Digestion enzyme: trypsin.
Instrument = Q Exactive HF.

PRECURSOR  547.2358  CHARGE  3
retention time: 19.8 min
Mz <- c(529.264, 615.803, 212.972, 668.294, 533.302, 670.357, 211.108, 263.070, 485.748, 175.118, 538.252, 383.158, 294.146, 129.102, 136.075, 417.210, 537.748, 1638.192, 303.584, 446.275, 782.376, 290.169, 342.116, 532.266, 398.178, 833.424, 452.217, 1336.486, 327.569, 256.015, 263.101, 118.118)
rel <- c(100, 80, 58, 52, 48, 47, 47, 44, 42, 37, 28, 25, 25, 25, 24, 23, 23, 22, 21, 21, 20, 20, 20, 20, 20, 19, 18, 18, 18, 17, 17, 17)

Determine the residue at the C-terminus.
R = arginine.

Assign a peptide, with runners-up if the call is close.
M[+15.9949]DM[+15.9949]PYHYHSSLAR
How sure: 99%
Other possibilities: none

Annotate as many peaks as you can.
- immonium Y, 136.075
- y1+, 175.118
- b2+, 263.070
- internal PYH, 398.178
- y7++, 417.210
- y4+, 446.275
- y8++, 485.748
- y5+, 533.302
- y10++, 615.803
- y6+, 670.357
- y7+, 833.424

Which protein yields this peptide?
Alpha-N-acetylgalactosaminidase (NAGA, Q58DH9), residues 345 to 357.

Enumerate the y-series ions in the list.
y1, y4, y5, y6, y7, y8 and y10.